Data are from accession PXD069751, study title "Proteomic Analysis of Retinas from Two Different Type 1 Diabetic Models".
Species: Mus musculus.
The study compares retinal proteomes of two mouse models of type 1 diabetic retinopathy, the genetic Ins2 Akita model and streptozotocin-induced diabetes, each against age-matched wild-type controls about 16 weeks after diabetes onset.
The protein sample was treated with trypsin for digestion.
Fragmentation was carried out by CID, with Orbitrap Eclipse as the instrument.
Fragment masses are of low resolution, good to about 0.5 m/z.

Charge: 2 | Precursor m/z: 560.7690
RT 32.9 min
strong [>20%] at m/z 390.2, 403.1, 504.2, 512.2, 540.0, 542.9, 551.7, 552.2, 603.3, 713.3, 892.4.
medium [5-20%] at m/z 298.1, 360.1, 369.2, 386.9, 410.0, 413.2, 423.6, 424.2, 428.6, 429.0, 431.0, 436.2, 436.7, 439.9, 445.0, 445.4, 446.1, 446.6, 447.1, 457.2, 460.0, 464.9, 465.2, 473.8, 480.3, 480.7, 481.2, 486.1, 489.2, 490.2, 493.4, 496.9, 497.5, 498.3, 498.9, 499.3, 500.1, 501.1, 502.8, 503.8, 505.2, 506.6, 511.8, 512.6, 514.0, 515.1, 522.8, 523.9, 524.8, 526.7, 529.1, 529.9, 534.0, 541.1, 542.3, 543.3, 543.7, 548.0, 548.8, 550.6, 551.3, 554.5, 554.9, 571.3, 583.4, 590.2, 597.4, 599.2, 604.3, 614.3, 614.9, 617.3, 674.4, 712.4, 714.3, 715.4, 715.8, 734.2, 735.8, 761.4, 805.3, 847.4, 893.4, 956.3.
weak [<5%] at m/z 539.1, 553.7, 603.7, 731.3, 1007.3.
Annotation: 551.7 = precursor-H2O++ | 892.4 = y8 | 504.2 = y4 | 403.1 = y3 | 674.4 = y6 | 447.1 = b4 | 617.3 = b6 or y5 | 599.2 = b6-H2O | 847.4 = b8 | 893.4 = y8 13C | 505.2 = y4 13C
Possible identities: {"LDDCGLTEVR": "confident"}
Modified residues: none; Calculated mass: 1119.5230 Da; Intensity explained: 23%; From protein: Ribonuclease inhibitor (Rnh1, Q91VI7); Protein's organism: Mus musculus; Stretches of unproven order: L1-D2, D3-C4, G5-L6, V9-R10